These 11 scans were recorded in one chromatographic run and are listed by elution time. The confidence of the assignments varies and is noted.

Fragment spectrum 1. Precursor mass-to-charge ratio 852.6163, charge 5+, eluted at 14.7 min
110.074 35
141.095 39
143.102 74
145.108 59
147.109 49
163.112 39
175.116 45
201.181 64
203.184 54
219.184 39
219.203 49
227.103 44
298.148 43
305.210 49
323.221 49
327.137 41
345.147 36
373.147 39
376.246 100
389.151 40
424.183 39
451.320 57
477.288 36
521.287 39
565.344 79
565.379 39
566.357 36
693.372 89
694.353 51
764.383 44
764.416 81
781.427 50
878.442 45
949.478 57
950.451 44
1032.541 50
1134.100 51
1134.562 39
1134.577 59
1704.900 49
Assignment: (itraq8)-ATTDANATTGADAAGENGVPEAGDK(itraq8)PVQMETDNK(itraq8)
Reliability: toss-up
Precursor neutral mass: 4258.045 Da
Interpreted peaks: y1 +K(itraq8) at 451.32, y4 +TDN at 781.43, y15(2+) at 1134.10, b1 +(itraq8)-A at 376.25, b4 +TTD at 693.37, b5 +A at 764.42, b6 +N at 878.44, b7 +A at 949.48, b8-H2O at 1032.54, b9-NH3 at 1134.56, intact tag at 305.21

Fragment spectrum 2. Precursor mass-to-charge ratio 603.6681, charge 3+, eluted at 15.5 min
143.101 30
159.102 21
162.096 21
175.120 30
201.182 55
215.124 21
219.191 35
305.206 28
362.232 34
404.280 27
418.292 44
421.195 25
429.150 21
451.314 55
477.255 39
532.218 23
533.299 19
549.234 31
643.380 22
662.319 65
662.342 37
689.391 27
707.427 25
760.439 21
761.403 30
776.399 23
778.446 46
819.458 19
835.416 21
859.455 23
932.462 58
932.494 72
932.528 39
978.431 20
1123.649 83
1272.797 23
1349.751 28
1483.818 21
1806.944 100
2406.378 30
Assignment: (itraq8)-LTTSAVPSSQSLASR
Reliability: near certain
Intensity explained: 21%
Bond coverage: 7 of 14
Precursor neutral mass: 1807.982 Da
Interpreted peaks: y1 +R at 175.12, y5 at 533.30, y8 +SSQ at 835.42, y9 +P at 932.49, b1 +(itraq8)-L at 418.29, b4 +TTS at 707.43, b5 +A at 778.45, y4-NH3(2+) at 215.12, b5-H2O at 760.44

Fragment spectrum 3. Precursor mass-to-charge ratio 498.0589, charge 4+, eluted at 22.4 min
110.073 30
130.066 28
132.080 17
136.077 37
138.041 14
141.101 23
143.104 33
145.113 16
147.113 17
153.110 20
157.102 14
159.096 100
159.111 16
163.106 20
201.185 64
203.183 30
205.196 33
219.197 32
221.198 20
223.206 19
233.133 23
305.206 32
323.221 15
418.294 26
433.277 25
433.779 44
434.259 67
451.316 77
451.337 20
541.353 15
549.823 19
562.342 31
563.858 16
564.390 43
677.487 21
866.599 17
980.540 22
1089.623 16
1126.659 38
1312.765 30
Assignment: (itraq8)-EK(itraq8)PYWIIK(itraq8)
Reliability: near certain
Intensity explained: 29%
Bond coverage: 5 of 7
Precursor neutral mass: 1988.206 Da
Interpreted peaks: y1 +K(itraq8) at 451.32, y3 +II at 677.49, y6(2+) +PYW at 562.34, b1 +(itraq8)-E at 434.26, b2(2+) +K(itraq8) at 433.78, b4 +PY at 1126.66, b5 +W at 1312.77, imm Y at 136.08

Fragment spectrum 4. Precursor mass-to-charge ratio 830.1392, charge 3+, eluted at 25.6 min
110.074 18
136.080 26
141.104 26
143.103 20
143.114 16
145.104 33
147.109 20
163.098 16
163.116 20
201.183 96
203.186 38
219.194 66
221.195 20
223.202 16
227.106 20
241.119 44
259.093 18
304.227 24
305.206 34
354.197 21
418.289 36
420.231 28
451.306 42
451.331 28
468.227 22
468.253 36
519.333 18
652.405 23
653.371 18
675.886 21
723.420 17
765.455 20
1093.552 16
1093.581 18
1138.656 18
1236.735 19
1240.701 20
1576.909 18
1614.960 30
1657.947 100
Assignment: (itraq8)-K(itraq8)WLAENPEFLSNK(itraq8)
Reliability: likely
Competing matches: (itraq8)-LSLK(itraq8)SSESARSHNPLPR as its M+1 isotope (long shot)
More than one sequence is compatible with the scan.
Precursor neutral mass: 2487.396 Da
Interpreted peaks, assuming the first: y3 +SNK(itraq8) at 652.41, y7 at 1138.66, b5 at 1236.74, b8 +NPE at 1576.91

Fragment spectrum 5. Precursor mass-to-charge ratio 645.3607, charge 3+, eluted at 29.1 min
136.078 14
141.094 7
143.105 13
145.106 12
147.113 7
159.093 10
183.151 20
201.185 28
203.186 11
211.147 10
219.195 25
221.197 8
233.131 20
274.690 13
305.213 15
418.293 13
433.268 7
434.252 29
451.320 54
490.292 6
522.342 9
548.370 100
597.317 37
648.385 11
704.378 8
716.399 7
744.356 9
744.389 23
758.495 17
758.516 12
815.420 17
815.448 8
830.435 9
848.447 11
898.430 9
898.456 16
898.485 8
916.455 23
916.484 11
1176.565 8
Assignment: (itraq8)-EYFATPYPLPK(itraq8)
Reliability: near certain
Intensity explained: 53%
Bond coverage: 8 of 10
Organism: Arachis hypogaea
Precursor neutral mass: 1933.060 Da
Interpreted peaks: y1 +K(itraq8) at 451.32, y2 +P at 548.37, y2(2+) at 274.69, y4 +PL at 758.52, b1 +(itraq8)-E at 434.25, b2 +Y at 597.32, b3 +F at 744.39, b4 +A at 815.42, b5 +T at 916.48, b7 +PY at 1176.57, b5-H2O at 898.46, a3 at 716.40, imm Y at 136.08, intact tag at 305.21

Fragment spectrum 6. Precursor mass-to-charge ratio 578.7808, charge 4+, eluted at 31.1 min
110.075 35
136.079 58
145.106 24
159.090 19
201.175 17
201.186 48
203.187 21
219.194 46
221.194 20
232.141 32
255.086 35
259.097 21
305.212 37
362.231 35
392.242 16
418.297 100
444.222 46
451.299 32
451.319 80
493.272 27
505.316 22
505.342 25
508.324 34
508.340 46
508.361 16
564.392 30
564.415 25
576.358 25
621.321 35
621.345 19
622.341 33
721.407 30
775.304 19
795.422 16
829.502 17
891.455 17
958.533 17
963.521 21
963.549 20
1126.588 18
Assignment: (itraq8)-SLAEGESVEFAIESDPDGR
Reliability: very likely
Intensity explained: 17%
Bond coverage: 7 of 18
Organism: Arachis hypogaea
Precursor neutral mass: 2311.094 Da
Interpreted peaks: y2 +GR at 232.14, y4 +PD at 444.22, y7 +ESD at 775.30, b1 +(itraq8)-S at 392.24, b2 +L at 505.32, b3 +A at 576.36, b6 +EGE at 891.46, intact tag at 305.21

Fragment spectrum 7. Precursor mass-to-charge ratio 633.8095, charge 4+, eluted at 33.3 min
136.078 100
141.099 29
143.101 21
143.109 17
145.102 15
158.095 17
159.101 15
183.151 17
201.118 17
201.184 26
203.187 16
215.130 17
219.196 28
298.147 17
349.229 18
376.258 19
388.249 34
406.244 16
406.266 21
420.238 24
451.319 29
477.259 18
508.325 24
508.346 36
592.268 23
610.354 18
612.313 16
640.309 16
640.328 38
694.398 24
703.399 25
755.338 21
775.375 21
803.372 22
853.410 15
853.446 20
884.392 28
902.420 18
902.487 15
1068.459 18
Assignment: (itraq8)-TPAEVNAYLSNPSEYTNAMR
Reliability: very likely
Intensity explained: 25%
Bond coverage: 5 of 19
Organism: Arachis hypogaea
Precursor neutral mass: 2531.209 Da
Interpreted peaks: y6 at 755.34, y7 +E at 884.39, y9 +PS at 1068.46, b1 +(itraq8)-T at 406.27, b4 +PAE at 703.40, y1-NH3 at 158.10, imm Y at 136.08

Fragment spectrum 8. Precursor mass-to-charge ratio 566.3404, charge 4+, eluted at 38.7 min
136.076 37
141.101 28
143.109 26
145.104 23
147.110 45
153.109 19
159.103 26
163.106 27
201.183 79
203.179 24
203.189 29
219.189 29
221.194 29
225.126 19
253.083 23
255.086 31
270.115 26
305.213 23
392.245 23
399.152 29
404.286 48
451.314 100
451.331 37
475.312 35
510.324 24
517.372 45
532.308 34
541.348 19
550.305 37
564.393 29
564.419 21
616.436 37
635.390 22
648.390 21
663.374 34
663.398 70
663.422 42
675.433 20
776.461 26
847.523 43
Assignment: (itraq8)-STGIIAIQLVPGDELK(itraq8)
Reliability: very likely
Intensity explained: 31%
Bond coverage: 6 of 15
Precursor neutral mass: 2261.332 Da
Interpreted peaks: y1 +K(itraq8) at 451.31, y2 +L at 564.39, b1 +(itraq8)-S at 392.25, b3 +TG at 550.31, b4 +I at 663.40, b6 +IA at 847.52, y3-H2O at 675.43, b3-H2O at 532.31, PGDE internal at 399.15, intact tag at 305.21

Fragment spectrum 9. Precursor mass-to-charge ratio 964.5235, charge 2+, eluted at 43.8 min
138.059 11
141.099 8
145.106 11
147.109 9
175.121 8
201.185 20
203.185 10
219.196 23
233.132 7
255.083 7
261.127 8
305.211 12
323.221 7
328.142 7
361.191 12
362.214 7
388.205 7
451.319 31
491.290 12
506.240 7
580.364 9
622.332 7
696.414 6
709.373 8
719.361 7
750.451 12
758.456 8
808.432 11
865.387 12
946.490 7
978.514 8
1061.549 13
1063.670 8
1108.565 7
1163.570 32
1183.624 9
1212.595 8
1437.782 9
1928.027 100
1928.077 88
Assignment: (itraq8)-WMQDLTVAVEK(itraq8)
Reliability: near certain
Intensity explained: 33%
Bond coverage: 6 of 10
Organism: Arachis hypogaea
Precursor neutral mass: 1927.032 Da
Interpreted peaks: y1 +K(itraq8) at 451.32, y2 +E at 580.36, y7 at 1063.67, y10 +MQD at 1437.78, b1 +(itraq8)-W at 491.29, b2 +M at 622.33, b5 +QDL at 978.51, b6-H2O at 1061.55, p at 1928.08, intact tag at 305.21

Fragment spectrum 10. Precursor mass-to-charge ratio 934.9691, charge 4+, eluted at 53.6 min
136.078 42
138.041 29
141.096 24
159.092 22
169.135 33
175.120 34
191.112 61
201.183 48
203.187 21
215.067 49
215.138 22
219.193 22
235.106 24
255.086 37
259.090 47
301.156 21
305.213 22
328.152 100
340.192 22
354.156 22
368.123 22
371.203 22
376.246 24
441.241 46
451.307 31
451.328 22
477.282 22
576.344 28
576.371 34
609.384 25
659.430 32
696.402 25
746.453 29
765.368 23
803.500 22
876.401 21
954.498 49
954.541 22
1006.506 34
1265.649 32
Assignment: (itraq8)-TAVAVGVDGIFM(ox)EVHDDPLNAPVDGPTQWPLR
Reliability: toss-up
Precursor neutral mass: 3735.847 Da
Interpreted peaks: y1 +R at 175.12, y11 at 1265.65, b3 +(itraq8)-TAV at 576.37, b6 +AVG at 803.50, imm W at 159.09, intact tag at 305.21

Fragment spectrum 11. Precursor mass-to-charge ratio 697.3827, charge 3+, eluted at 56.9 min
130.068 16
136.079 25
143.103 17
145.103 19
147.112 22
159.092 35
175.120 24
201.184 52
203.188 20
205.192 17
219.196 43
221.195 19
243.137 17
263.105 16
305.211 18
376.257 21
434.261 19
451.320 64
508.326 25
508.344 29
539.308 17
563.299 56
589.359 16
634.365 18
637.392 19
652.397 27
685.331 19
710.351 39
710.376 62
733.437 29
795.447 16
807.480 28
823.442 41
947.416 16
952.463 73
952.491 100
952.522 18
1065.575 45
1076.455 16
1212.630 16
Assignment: (itraq8)-EEFLELFAGLEGK(itraq8)
Reliability: near certain
Intensity explained: 47%
Bond coverage: 11 of 12
Organism: Arachis hypogaea
Precursor neutral mass: 2089.126 Da
Interpreted peaks: y1 +K(itraq8) at 451.32, y2 +G at 508.34, y3 +E at 637.39, y5 +GL at 807.48, y9(2+) at 634.37, b1 +(itraq8)-E at 434.26, b2 +E at 563.30, b3 +F at 710.38, b4 +L at 823.44, b5 +E at 952.49, b6 +L at 1065.58, b7 +F at 1212.63, y4-NH3 at 733.44, LE internal at 243.14, intact tag at 305.21

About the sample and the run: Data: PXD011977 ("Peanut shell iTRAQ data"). Organism(s): Arachis hypogaea. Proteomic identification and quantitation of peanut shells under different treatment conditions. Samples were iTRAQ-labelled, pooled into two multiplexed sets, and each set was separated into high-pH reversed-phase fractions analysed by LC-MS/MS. The sample: run type: fraction series; material: shell; extract: high-pH reversed-phase peptide fraction; itraq channels: mixed treatment conditions. Digest: trypsin. The measurements were made on TripleTOF 5600.